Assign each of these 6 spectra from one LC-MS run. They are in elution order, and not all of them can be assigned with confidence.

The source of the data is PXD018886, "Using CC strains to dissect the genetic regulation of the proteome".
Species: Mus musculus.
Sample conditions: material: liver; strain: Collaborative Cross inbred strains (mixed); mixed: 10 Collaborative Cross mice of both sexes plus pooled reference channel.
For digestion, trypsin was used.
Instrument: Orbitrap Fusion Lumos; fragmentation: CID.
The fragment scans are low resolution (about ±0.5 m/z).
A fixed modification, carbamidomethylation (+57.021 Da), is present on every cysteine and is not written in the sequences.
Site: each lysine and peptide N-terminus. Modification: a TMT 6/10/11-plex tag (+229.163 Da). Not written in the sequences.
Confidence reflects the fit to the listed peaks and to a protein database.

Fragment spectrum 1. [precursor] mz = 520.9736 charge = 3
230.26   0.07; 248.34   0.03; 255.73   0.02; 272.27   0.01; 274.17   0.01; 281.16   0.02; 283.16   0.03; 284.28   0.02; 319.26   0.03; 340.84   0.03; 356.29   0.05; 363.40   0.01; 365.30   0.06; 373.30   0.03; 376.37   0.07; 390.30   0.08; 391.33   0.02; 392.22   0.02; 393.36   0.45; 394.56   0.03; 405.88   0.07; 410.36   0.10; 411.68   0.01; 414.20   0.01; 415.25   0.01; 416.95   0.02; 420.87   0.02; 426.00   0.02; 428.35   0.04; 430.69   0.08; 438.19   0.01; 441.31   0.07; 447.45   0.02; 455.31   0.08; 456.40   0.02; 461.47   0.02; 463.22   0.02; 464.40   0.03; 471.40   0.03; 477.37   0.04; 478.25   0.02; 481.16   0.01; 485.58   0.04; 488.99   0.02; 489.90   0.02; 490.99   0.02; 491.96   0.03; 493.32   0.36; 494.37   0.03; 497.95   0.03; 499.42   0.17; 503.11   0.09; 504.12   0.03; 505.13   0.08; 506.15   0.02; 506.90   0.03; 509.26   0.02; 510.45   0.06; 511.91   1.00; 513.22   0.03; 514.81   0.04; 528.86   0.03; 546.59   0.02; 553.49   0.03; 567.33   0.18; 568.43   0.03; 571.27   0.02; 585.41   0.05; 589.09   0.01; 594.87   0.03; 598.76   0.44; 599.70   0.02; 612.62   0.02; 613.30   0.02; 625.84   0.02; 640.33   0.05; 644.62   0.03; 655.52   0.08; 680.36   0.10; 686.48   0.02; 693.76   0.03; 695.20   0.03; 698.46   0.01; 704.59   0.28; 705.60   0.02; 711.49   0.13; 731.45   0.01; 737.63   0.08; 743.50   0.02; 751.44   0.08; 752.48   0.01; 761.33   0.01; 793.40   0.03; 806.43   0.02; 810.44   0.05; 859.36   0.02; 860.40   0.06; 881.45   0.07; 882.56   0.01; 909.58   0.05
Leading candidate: PSPEAVAIGHVVR - secure
Elemental formula: C67[13C]4H118N19[15N]O19
Mass error: +0.2 ppm
Bond coverage: 6 of 12
From protein: PDZ domain-containing protein MAGIX (Magix, Q4KL35)
Residues: 260-272
Annotation:
- 493.32: b3-18 or y4-17
- 567.33: y5
- 711.49: b5
- 680.36: y6
- 751.44: y7
- 881.45: b7
- 810.44: b6
- 640.33: b4
- 568.43: y5 isotope
- 373.30: y3
- 882.56: b7 isotope
- 752.48: y7 isotope

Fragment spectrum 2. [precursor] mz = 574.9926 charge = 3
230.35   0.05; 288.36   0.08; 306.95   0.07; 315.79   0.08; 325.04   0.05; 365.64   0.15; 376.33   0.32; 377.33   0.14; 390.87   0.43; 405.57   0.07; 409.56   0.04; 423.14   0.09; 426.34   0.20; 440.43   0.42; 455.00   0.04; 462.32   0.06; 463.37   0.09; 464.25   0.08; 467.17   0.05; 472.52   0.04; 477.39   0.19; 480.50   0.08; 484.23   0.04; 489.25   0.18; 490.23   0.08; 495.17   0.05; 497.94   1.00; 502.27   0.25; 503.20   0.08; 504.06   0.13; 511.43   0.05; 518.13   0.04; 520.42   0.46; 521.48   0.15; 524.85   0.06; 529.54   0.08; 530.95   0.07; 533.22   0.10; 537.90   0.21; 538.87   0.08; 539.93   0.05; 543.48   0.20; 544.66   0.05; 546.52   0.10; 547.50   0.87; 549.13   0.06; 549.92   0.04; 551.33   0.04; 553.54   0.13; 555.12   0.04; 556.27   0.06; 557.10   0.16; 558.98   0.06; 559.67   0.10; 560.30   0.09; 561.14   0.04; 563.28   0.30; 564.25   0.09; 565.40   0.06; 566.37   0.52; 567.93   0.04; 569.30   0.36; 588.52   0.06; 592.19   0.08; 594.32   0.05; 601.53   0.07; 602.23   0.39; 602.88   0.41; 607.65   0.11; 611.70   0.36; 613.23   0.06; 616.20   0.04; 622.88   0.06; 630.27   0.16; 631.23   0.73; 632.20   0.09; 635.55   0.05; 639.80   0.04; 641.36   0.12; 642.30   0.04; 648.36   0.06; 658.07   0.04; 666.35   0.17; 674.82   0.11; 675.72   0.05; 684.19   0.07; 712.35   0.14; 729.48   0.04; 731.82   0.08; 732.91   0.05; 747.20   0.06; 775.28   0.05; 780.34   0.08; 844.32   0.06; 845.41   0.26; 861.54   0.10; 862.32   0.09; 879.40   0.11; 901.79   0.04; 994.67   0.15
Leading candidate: no confident match

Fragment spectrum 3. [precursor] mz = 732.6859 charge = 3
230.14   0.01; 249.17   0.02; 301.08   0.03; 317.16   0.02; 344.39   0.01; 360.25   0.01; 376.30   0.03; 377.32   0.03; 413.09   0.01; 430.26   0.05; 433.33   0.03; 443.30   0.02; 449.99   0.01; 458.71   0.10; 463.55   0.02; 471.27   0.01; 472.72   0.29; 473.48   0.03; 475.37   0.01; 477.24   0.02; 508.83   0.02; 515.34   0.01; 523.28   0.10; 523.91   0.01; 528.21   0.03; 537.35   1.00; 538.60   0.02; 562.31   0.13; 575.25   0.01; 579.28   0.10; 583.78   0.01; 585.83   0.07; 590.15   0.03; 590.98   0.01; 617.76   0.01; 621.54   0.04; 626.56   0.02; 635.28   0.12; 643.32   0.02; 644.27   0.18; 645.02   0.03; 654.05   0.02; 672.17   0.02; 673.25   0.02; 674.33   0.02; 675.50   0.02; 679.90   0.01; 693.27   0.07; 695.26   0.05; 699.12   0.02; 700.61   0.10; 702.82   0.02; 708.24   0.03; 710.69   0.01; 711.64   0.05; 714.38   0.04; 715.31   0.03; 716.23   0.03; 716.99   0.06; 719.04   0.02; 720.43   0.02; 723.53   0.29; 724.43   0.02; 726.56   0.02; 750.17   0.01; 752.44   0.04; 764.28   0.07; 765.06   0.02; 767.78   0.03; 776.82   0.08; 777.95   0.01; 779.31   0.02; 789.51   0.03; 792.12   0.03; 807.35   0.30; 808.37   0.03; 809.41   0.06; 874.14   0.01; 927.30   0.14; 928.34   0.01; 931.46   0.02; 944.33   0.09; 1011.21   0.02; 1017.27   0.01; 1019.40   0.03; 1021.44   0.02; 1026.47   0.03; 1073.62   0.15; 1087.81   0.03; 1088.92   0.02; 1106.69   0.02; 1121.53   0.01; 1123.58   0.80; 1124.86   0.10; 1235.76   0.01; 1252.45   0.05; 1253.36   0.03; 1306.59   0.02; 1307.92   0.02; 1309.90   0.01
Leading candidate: SPTEYHEPVYANPFCR - secure
Elemental formula: C96[13C]4H143N24[15N]O29S
Mass error: +2.3 ppm
Bond coverage: 9 of 15
From protein: Palmdelphin (Palmd, Q9JHU2)
Residues: 252-267
Annotation:
- 537.35: b7^2
- 1123.58: y9
- 807.35: b5
- 472.72: b6^2
- 644.27: b4
- 1073.62: b7
- 927.30: y7
- 562.31: y9^2
- 635.28: b9^2
- 579.28: y4
- 944.33: b6
- 776.82: y12^2
- 693.27: y5
- 764.28: y6
- 585.83: b8^2
- 716.99: b10^2
- 809.41: b12^2
- 1252.45: y10
- 695.26: y11^2
- 752.44: b11^2
- 1026.47: y8
- 808.37: b5 isotope
- 1253.36: y10 isotope
- 928.34: y7 isotope

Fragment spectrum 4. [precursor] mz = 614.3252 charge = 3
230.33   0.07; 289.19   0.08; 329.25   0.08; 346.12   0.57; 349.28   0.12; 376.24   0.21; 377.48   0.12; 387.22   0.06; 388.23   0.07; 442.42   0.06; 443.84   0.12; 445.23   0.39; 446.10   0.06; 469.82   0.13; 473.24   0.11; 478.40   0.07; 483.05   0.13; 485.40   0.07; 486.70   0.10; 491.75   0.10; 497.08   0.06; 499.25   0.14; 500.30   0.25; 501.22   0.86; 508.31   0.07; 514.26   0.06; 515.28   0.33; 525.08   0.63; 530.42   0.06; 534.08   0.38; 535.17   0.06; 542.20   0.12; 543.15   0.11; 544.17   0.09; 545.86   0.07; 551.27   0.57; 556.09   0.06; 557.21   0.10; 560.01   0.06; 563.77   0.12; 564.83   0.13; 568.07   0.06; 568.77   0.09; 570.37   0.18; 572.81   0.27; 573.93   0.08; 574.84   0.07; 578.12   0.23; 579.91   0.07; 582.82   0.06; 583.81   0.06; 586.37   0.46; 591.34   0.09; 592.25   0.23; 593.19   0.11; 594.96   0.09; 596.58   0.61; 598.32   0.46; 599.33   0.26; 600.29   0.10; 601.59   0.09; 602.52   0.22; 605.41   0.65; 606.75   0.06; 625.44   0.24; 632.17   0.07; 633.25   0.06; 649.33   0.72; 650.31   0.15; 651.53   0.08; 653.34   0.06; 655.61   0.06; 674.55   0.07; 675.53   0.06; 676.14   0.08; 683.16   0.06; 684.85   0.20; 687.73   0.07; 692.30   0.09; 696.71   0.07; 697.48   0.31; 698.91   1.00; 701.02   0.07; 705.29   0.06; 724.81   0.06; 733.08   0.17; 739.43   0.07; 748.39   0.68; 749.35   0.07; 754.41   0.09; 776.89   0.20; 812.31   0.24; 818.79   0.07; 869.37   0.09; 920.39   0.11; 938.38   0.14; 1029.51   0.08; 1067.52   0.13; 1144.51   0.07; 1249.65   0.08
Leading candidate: IGVVVGN[Deamidated]CYGFVGNR - secure
Elemental formula: C79[13C]4H130N21[15N]O23S
Mass error: +1.8 ppm
Bond coverage: 11 of 14
From protein: Peroxisomal bifunctional enzyme (Ehhadh, Q9DBM2)
Residues: 464-478
Annotation:
- 698.91: b11^2
- 649.33: y6
- 748.39: b12^2
- 596.58: b9^2
- 346.12: y3
- 598.32: b4
- 445.23: y4
- 515.28: b8^2
- 697.48: b5
- 572.81: y10^2
- 625.44: b10^2
- 812.31: y7
- 592.25: y5
- 776.89: b13^2
- 570.37: a4
- 650.31: y6 isotope
- 499.25: b3
- 593.19: y5 isotope
- 486.70: y8^2
- 869.37: b7
- 754.41: b6
- 1029.51: b8
- 1249.65: b10
- 289.19: y2
- 739.43: b12-18^2
- 1144.51: y10
- 446.10: y4 isotope

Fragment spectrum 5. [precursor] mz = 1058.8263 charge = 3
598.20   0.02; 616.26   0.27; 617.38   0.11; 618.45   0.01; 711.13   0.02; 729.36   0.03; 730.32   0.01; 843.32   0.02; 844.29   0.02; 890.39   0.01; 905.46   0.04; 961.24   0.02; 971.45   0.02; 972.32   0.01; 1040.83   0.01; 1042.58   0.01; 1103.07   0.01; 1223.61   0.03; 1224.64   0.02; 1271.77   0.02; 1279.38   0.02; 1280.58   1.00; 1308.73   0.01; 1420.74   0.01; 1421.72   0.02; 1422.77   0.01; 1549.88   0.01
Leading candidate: GM[Oxidation]EVDIASGMAIEQMCYAQNIPTQDR via the M+1 peak - favoured; or GMEVDIASGM[Oxidation]AIEQMCYAQNIPTQDR via the M+1 peak - outside chance
The site of the modification is ambiguous.
From protein: Enoyl-CoA hydratase domain-containing protein 2, mitochondrial (Echdc2, Q3TLP5)
Residues: 253-278
Annotation (best match):
- 616.26: y5
- 617.38: y5 isotope
- 729.36: y6
- 843.32: y7
- 730.32: y6 isotope

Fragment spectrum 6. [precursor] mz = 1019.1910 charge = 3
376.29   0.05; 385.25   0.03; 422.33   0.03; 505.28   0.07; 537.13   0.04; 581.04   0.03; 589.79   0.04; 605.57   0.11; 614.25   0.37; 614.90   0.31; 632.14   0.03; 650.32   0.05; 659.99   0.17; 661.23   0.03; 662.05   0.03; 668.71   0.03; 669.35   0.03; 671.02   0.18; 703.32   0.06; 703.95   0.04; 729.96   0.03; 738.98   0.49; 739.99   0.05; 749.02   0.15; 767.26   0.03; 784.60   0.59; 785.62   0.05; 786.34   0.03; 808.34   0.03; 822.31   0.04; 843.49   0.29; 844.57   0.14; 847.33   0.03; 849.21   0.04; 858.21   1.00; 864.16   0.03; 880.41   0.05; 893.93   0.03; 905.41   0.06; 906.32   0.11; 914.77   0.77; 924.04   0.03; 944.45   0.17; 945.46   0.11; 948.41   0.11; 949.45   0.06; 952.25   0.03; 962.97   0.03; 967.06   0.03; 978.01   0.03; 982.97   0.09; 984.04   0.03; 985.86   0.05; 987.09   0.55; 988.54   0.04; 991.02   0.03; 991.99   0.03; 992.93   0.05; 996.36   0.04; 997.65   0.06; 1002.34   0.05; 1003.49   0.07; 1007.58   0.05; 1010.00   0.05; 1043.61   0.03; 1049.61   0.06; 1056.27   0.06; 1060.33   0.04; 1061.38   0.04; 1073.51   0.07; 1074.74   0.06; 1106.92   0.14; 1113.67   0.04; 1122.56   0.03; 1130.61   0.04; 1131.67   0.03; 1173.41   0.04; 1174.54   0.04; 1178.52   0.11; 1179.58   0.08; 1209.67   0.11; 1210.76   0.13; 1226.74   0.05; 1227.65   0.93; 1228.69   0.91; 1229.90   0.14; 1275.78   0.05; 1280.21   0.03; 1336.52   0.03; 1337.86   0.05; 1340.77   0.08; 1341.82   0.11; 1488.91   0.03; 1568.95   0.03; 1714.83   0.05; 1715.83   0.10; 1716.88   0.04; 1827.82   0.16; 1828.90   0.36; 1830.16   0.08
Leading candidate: QLENAYTESACAFLPGETPQIEK via the M+1 peak - secure
Elemental formula: C129[13C]8H214N30[15N]2O44S
Bond coverage: 14 of 22
From protein: A-kinase anchor protein 13 (Akap13, E9Q394)
Residues: 1258-1280
Annotation:
- 858.21: b13^2
- 1227.65: y9
- 914.77: b14^2
- 784.60: b12^2
- 614.25: y9^2
- 843.49: y5
- 671.02: y10^2
- 944.45: y6
- 1827.82: b14
- 749.02: b11^2
- 1106.92: b18^2
- 844.57: y5 isotope
- 948.41: b6
- 1209.67: y9-18
- 1178.52: b8
- 945.46: y6 isotope
- 982.97: b16-18^2 or b16-17^2
- 1179.58: b8 isotope
- 1340.77: y10
- 1003.49: y16^2
- 505.28: y2
- 1073.51: y7
- 949.45: b6 isotope
- 905.41: b14-18^2
- 1049.61: b7
- 1714.83: b13
- 376.29: y1
- 1130.61: y8
- 962.97: b15^2
- 1336.52: b10
- 1131.67: y8 isotope